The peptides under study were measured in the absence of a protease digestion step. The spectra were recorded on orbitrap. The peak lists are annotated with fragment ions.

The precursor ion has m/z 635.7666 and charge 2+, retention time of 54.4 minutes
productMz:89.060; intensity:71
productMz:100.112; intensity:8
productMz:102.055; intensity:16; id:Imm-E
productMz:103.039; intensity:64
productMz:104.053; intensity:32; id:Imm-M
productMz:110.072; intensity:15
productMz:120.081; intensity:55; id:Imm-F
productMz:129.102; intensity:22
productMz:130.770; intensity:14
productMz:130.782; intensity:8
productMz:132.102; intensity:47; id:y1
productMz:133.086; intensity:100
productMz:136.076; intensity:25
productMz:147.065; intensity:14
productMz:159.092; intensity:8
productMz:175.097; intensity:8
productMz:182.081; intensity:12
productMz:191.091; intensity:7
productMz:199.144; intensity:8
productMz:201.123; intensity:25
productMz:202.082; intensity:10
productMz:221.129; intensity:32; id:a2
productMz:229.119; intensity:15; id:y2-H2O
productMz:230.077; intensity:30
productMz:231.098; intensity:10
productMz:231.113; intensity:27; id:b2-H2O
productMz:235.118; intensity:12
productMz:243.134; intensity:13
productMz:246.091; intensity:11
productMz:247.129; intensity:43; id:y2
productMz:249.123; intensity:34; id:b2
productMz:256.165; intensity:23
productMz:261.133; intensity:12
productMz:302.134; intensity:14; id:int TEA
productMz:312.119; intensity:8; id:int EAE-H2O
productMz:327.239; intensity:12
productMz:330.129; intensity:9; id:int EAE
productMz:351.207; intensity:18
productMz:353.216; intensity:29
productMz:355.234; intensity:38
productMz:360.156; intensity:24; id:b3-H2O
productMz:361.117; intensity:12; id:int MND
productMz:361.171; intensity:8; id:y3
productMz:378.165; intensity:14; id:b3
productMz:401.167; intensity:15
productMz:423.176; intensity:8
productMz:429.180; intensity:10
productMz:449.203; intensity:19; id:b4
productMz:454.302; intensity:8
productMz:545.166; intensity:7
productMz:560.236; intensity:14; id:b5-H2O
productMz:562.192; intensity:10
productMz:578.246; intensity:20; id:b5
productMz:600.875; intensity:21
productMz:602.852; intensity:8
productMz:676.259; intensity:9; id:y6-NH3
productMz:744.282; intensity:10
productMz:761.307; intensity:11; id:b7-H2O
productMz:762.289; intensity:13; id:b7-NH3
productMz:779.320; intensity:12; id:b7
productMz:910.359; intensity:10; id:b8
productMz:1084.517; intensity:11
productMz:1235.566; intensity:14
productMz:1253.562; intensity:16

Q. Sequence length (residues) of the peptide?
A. It has 11 residues.

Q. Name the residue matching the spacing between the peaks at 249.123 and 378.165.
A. The spacing of 129.042 matches glutamate (E), whose residue mass is 129.043.

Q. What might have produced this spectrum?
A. FTEAESNMNDL, probability 99%

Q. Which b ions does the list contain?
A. b2, b3, b4, b5, b7 and b8.

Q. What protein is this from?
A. Tubulin beta-3 chain (TUBB3, Q13509), residues 408 to 418 (other genes whose proteins hold it: 8).

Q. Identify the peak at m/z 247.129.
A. Peak m/z 247.129 -> y2: the last 2 residues (DL), charge 1+.